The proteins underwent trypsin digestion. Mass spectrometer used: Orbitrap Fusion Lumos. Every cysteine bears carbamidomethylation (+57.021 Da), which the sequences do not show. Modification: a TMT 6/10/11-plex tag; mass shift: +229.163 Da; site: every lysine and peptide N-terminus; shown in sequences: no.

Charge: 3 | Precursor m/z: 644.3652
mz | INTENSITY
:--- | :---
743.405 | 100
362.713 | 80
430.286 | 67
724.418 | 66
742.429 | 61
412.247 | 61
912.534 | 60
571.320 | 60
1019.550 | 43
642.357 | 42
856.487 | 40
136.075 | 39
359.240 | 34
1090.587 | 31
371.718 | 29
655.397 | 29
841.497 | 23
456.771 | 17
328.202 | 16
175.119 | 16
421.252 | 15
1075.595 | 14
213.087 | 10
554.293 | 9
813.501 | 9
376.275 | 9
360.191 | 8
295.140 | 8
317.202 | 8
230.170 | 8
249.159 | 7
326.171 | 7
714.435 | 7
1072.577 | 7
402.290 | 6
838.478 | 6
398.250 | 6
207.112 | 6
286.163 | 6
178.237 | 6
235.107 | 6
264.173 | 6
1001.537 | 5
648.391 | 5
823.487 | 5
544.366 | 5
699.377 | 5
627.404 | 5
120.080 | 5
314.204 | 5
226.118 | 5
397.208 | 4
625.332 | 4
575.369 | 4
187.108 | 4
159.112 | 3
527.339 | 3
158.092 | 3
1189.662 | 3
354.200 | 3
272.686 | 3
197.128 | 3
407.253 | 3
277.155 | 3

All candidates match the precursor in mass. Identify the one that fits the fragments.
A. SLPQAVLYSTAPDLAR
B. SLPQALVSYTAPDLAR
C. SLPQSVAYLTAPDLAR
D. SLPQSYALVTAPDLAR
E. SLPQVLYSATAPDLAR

C: SLPQSVAYLTAPDLAR.

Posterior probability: 99%
Peak labels: 136.075 immonium Y; 158.092 y1-NH3; 159.112 int SV-CO; 175.119 y1; 187.108 int SV; 207.112 int AY-CO; 213.087 int PD; 226.118 int PQ; 230.170 intact tag; 235.107 int AY; 277.155 y5-H2O^2; 286.163 y5^2; 317.202 b1; 326.171 int PDL; 359.240 y3; 397.208 int APDL; 402.290 a2; 430.286 b2; 527.339 b3; 554.293 y5-NH3; 571.320 y5; 625.332 y6-NH3; 627.404 a4; 642.357 y6; 655.397 b4; 714.435 a5; 724.418 b5-H2O; 742.429 b5; 743.405 y7; 813.501 a6; 823.487 b6-H2O; 838.478 y8-H2O; 841.497 b6; 856.487 y8; 912.534 b7; 1001.537 y9-H2O; 1019.550 y9; 1072.577 y10-H2O; 1075.595 b8; 1090.587 y10; 1189.662 y11